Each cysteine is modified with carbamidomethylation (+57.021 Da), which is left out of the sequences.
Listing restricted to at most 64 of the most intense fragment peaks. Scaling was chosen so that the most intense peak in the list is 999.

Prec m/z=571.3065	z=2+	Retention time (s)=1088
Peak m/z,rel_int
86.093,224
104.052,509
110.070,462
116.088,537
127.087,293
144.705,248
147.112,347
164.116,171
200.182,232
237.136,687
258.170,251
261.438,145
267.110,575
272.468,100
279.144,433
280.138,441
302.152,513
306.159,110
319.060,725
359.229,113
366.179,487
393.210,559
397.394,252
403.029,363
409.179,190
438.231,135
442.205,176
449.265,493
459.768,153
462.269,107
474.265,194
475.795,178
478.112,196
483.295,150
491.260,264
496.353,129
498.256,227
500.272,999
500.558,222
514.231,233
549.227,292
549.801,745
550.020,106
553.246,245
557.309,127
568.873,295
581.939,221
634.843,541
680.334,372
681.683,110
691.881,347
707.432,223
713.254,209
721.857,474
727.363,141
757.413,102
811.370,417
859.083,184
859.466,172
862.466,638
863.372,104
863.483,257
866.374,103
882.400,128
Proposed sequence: [Carbamyl]-VHETAVMALK (70%)
Neutral mass: 1140.598 Da
Matched peaks: 147.112 y(1) | 462.269 y(4) | 862.466 y(8) | 500.272 y(9)^2 | 280.138 b(2) | 409.179 b(3) | 680.334 b(6) | 811.370 b(7) | 882.400 b(8) | 498.256 b(9)^2 | 491.260 y(9)-H2O^2 | 302.152 internal-AVM | 86.093 immonium L/I | 104.052 immonium M | 110.070 immonium H

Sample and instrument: Proteins were digested with trypsin. Fragmentation by CID.